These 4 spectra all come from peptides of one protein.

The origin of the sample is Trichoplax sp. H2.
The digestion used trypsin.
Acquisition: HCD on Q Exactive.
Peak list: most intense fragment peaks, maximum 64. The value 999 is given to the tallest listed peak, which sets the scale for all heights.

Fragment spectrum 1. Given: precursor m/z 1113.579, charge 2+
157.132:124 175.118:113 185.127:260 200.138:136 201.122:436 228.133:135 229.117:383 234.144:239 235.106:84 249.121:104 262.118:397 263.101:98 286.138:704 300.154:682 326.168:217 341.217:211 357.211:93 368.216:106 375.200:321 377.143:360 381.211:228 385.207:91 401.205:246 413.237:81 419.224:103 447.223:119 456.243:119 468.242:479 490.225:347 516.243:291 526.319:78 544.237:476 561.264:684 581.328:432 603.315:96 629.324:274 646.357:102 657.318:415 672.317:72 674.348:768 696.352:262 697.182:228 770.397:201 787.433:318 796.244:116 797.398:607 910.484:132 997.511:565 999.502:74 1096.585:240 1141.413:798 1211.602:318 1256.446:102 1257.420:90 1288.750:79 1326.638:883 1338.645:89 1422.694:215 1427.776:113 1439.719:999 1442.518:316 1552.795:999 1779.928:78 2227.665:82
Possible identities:
  ALDFNIILDDVSITDLSFSK, 99%
Fragment matches:
157.132 124 a(2)
175.118 113 none
185.127 260 b(2)
200.138 136 NI-CO internal
201.122 436 SI internal
228.133 135 NI internal
229.117 383 LD internal
234.144 239 y(2)
235.106 84 SF internal
249.121 104 none
262.118 397 FN internal
263.101 98 DF internal
286.138 704 none
300.154 682 b(3)
326.168 217 none
341.217 211 NII internal
357.211 93 none
368.216 106 none
375.200 321 FNI internal
377.143 360 DFN internal
381.211 228 y(3)
385.207 91 none
401.205 246 none
413.237 81 none
419.224 103 a(4)
447.223 119 b(4)
456.243 119 none
468.242 479 y(4)
490.225 347 LDFN internal
516.243 291 none
526.319 78 none
544.237 476 b(5)-NH3
561.264 684 b(5)
581.328 432 y(5)
603.315 96 none
629.324 274 none
646.357 102 a(6)
657.318 415 b(6)-NH3
672.317 72 none
674.348 768 b(6)
696.352 262 y(6)
697.182 228 none
770.397 201 b(7)-NH3
787.433 318 b(7)
796.244 116 none
797.398 607 y(7)
910.484 132 y(8)
997.511 565 y(9)
999.502 74 none
1096.585 240 y(10)
1141.413 798 none
1211.602 318 y(11)
1256.446 102 none
1257.420 90 none
1288.750 79 none
1326.638 883 y(12)
1338.645 89 none
1422.694 215 y(13)-NH3
1427.776 113 none
1439.719 999 y(13)
1442.518 316 none
1552.795 999 y(14)
1779.928 78 y(16)
2227.665 82 none

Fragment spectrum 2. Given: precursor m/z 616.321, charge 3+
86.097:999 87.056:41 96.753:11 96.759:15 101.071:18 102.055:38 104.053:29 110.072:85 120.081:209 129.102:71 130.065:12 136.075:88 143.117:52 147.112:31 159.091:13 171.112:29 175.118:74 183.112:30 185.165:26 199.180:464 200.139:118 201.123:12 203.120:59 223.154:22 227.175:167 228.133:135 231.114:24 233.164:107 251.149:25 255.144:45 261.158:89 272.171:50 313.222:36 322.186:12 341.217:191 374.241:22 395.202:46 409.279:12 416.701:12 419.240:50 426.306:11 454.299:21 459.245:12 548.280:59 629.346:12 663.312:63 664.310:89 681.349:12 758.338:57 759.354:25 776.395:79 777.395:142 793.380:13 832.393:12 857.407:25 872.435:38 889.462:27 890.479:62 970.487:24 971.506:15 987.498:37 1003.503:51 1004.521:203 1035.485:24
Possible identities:
  IGGIQETIYNEGLHFR, 99%
Fragment matches:
86.097 999 L/I immonium
87.056 41 N immonium
96.753 11 none
96.759 15 none
101.071 18 Q immonium
102.055 38 E immonium
104.053 29 none
110.072 85 H immonium
120.081 209 F immonium
129.102 71 none
130.065 12 none
136.075 88 Y immonium
143.117 52 a(2)
147.112 31 none
159.091 13 none
171.112 29 b(2)
175.118 74 y(1)
183.112 30 none
185.165 26 none
199.180 464 none
200.139 118 a(3)
201.123 12 none
203.120 59 none
223.154 22 LH-CO internal
227.175 167 none
228.133 135 b(3)
231.114 24 none
233.164 107 none
251.149 25 LH internal
255.144 45 none
261.158 89 none
272.171 50 none
313.222 36 a(4)
322.186 12 y(2)
341.217 191 b(4)
374.241 22 none
395.202 46 none
409.279 12 none
416.701 12 none
419.240 50 none
426.306 11 none
454.299 21 none
459.245 12 y(3)
548.280 59 none
629.346 12 y(5)
663.312 63 none
664.310 89 none
681.349 12 b(7)-H2O
758.338 57 none
759.354 25 none
776.395 79 none
777.395 142 none
793.380 13 none
832.393 12 none
857.407 25 none
872.435 38 y(7)
889.462 27 none
890.479 62 none
970.487 24 none
971.506 15 none
987.498 37 none
1003.503 51 none
1004.521 203 none
1035.485 24 none
Apparently also in the isolation window: LINLLDEFPR (2+, m/z 615.35): b(2) 227.175, y(2) 272.171, y(3) 419.240, b(4) 454.299, y(4) 548.280, y(5) 663.312, y(6) 776.395

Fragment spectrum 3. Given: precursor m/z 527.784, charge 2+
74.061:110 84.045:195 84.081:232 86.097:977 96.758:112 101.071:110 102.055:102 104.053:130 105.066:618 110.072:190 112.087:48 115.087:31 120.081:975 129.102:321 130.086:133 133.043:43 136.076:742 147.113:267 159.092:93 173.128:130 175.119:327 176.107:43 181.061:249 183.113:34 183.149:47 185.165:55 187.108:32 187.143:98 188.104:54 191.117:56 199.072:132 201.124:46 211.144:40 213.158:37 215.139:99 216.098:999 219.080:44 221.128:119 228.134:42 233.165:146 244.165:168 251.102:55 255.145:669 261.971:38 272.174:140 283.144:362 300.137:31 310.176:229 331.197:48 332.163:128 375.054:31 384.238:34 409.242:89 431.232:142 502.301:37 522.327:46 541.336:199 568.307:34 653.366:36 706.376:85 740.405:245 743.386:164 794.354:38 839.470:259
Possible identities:
  SQVSMLVYK, 99%
Fragment matches:
74.061 110 none
84.045 195 Q-NH3 immonium
84.081 232 K-NH3 immonium
86.097 977 L/I immonium
96.758 112 none
101.071 110 Q immonium
102.055 102 none
104.053 130 M immonium
105.066 618 none
110.072 190 none
112.087 48 none
115.087 31 none
120.081 975 none
129.102 321 y(1)-H2O
130.086 133 y(1)-NH3
133.043 43 none
136.076 742 Y immonium
147.113 267 y(1)
159.092 93 none
173.128 130 none
175.119 327 none
176.107 43 none
181.061 249 none
183.113 34 none
183.149 47 none
185.165 55 none
187.108 32 none
187.143 98 none
188.104 54 a(2)
191.117 56 none
199.072 132 b(2)-NH3
201.124 46 none
211.144 40 none
213.158 37 none
215.139 99 none
216.098 999 b(2)
219.080 44 none
221.128 119 none
228.134 42 none
233.165 146 none
244.165 168 none
251.102 55 none
255.145 669 none
261.971 38 none
272.174 140 none
283.144 362 none
300.137 31 none
310.176 229 y(2)
331.197 48 none
332.163 128 SML internal
375.054 31 none
384.238 34 none
409.242 89 y(3)
431.232 142 VSML internal
502.301 37 none
522.327 46 y(4)
541.336 199 none
568.307 34 none
653.366 36 y(5)
706.376 85 none
740.405 245 y(6)
743.386 164 none
794.354 38 none
839.470 259 y(7)

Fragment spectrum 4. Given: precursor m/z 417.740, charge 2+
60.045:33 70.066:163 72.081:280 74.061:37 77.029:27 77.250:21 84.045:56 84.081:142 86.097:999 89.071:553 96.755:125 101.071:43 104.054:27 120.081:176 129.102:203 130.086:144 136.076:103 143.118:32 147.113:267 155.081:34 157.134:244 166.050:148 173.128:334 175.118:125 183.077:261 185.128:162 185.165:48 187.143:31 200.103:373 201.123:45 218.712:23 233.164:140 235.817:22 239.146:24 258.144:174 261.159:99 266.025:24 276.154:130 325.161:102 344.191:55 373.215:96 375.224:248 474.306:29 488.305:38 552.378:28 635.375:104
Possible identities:
  AQFIVEK, 99%
Fragment matches:
60.045 33 none
70.066 163 none
72.081 280 V immonium
74.061 37 none
77.029 27 none
77.250 21 none
84.045 56 E-H2O immonium
84.081 142 K-NH3 immonium
86.097 999 L/I immonium
89.071 553 none
96.755 125 none
101.071 43 Q immonium
104.054 27 none
120.081 176 F immonium
129.102 203 y(1)-H2O
130.086 144 y(1)-NH3
136.076 103 none
143.118 32 none
147.113 267 y(1)
155.081 34 none
157.134 244 none
166.050 148 none
173.128 334 none
175.118 125 none
183.077 261 b(2)-NH3
185.128 162 none
185.165 48 none
187.143 31 none
200.103 373 b(2)
201.123 45 none
218.712 23 none
233.164 140 FI-CO internal
235.817 22 none
239.146 24 none
258.144 174 y(2)-H2O
261.159 99 FI internal
266.025 24 none
276.154 130 y(2)
325.161 102 none
344.191 55 none
373.215 96 y(6)-H2O^2+
375.224 248 y(3)
474.306 29 none
488.305 38 y(4)
552.378 28 none
635.375 104 y(5)

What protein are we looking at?
Prohibitin (TRIADDRAFT_26843, B3RZC0, Trichoplax adhaerens).

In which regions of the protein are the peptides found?
IGGIQETIYNEGLHFR (55-70), SQVSMLVYK (157-165), ALDFNIILDDVSITDLSFSK (171-190), AQFIVEK (209-215).

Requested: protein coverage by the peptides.
52 of 296 residues (18%).